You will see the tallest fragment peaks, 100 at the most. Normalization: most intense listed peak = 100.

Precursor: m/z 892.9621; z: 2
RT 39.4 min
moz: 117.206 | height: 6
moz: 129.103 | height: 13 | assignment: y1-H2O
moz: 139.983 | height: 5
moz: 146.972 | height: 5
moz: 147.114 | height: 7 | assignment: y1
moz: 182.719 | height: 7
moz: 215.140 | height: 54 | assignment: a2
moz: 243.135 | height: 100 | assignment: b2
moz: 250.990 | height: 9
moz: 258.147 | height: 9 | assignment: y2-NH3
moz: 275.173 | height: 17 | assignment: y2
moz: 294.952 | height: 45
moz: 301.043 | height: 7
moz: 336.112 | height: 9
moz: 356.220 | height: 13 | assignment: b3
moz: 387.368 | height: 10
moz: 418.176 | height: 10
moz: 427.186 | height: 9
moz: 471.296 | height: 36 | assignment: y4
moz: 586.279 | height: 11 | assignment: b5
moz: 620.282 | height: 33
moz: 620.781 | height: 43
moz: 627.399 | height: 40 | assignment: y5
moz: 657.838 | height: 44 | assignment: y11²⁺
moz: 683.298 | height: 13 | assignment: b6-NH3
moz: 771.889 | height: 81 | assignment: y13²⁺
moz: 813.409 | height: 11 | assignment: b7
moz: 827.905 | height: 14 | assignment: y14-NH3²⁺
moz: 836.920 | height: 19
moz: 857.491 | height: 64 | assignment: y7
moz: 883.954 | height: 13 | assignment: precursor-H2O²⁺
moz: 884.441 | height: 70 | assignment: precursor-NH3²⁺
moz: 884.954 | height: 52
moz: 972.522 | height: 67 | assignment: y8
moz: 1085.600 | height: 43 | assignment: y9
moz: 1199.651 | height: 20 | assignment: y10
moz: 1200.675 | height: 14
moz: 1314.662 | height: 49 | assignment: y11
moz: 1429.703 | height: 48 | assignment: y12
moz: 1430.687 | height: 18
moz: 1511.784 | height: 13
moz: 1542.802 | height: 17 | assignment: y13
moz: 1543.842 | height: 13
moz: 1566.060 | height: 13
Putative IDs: {"LELDDNLDTERPVQK": "very strong"}
Modified residues: none
Calculated monoisotopic mass: 1783.8952 Da
Error: +8.1 ppm
Matched intensity: 72%
Protein: Tribbles homolog 3 (TRIB3, Q96RU7)
Protein positions: 19-33
Species: Homo sapiens

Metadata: The sample was taken from Homo sapiens. Peptides were produced with trypsin as the protease. Precursor fragmentation: HCD.